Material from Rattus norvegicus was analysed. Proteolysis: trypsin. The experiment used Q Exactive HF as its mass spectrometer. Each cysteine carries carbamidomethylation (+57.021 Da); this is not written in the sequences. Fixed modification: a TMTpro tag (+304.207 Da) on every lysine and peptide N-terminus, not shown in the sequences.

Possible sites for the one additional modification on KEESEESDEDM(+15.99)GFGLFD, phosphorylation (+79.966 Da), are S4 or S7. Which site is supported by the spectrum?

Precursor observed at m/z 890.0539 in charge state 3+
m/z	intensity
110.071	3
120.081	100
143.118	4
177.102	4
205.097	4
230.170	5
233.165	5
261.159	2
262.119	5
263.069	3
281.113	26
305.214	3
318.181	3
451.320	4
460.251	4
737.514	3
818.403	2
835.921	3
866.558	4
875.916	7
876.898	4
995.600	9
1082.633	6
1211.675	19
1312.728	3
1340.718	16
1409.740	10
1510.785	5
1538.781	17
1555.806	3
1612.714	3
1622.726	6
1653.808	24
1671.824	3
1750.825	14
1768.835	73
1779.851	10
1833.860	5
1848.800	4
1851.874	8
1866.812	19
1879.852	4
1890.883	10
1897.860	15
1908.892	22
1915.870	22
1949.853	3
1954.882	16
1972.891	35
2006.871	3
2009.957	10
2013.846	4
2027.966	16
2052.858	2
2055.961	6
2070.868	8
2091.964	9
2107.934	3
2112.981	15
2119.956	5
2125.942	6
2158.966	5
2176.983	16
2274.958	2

A fit to b4 at 1082.633, b5 at 1211.675 and b6 at 1340.718 is obtained with S7 and not with S4. The peptide is KEESEES(+79.97)DEDM(+15.99)GFGLFD; the site is S7.

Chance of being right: 99%
What each peak is: 120.081 = Imm-F, 177.102 = int(GF-CO), 205.097 = int(GF), 233.165 = int(LF-CO), 261.159 = int(LF), 262.119 = int(GFG), 263.069 = int(DM(+15.99)), 281.113 = y2, 305.214 = intact tag, 318.181 = int(FGL), 737.514 = b1, 866.558 = b2, 995.600 = b3, 1082.633 = b4, 1211.675 = b5, 1312.728 = a6, 1340.718 = b6, 1409.740 = b7-H3PO4, 1653.808 = b9-H3PO4, 1768.835 = b10-H3PO4, 1848.800 = b10-H2O, 1866.812 = b10, 1915.870 = b11-H3PO4, 1949.853 = b11-CH4SO, 1972.891 = b12-H3PO4, 2006.871 = b12-CH4SO, 2013.846 = b11, 2052.858 = b12-H2O, 2070.868 = b12, 2119.956 = b13-H3PO4, 2176.983 = b14-H3PO4, 2274.958 = b14